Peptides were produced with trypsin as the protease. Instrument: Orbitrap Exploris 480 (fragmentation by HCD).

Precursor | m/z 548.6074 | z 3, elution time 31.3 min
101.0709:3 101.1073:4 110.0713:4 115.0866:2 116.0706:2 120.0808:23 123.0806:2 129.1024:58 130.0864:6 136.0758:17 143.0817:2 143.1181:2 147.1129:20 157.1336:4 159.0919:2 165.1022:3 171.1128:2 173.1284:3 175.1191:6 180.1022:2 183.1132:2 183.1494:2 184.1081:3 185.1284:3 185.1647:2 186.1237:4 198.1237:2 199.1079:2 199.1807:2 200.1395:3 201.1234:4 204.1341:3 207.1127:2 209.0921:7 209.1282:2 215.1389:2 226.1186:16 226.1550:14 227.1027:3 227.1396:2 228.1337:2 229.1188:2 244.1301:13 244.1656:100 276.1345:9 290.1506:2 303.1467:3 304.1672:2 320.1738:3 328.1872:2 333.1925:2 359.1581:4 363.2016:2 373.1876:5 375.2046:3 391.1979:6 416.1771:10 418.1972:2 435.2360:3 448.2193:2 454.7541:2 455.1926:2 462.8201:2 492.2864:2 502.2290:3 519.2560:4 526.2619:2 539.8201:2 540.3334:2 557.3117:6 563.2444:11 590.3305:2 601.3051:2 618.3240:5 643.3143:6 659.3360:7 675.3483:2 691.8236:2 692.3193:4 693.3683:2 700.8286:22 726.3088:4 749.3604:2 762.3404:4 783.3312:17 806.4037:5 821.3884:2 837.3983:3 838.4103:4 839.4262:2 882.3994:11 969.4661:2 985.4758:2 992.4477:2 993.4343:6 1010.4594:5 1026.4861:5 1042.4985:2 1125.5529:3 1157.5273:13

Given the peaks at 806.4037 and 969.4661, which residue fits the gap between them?
Peak-to-peak difference 163.0624; matches tyrosine (Y), residue mass 163.0633.

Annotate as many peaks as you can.
m/z 101.0709: imm(Q)
m/z 101.1073: imm(K)
m/z 120.0808: imm(F)
m/z 129.1024: y1-H2O
m/z 130.0864: y1-NH3
m/z 136.0758: imm(Y)
m/z 147.1129: y1
m/z 180.1022: y3^2
m/z 186.1237: int. GK
m/z 200.1395: int. QV-CO
m/z 226.1186: b2-H2O
m/z 226.1550: y2-H2O
m/z 227.1027: b2-NH3
m/z 227.1396: y2-NH3
m/z 228.1337: int. QV
m/z 244.1301: b2
m/z 244.1656: y2
m/z 276.1345: int. FQ
m/z 333.1925: int. FGK
m/z 359.1581: int. KDD
m/z 363.2016: a3
m/z 373.1876: b3-H2O
m/z 375.2046: int. FQV
m/z 391.1979: b3
m/z 416.1771: int. GKDD
m/z 448.2193: int. QVGY
m/z 502.2290: b4-NH3
m/z 519.2560: b4
m/z 590.3305: a5
m/z 618.3240: b5
m/z 643.3143: b11^2
m/z 659.3360: y6
m/z 675.3483: b6
m/z 691.8236: b12-H2O^2
m/z 692.3193: b12-NH3^2
m/z 700.8286: b12^2
m/z 749.3604: b13^2
m/z 806.4037: y7
m/z 821.3884: b7-NH3
m/z 838.4103: b7
m/z 969.4661: y8
m/z 985.4758: b8
m/z 1026.4861: y9
m/z 1042.4985: b9
m/z 1125.5529: y10

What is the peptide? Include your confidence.
DKFQVGYFGKDDPK
Confidence: very strong, 99%

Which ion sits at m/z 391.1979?
The peak at m/z 391.1979 is the ion b3, which here means the first 3 residues (DKF), charge 1+.

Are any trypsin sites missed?
Missed cleavage count: 2; located after K2 and K10.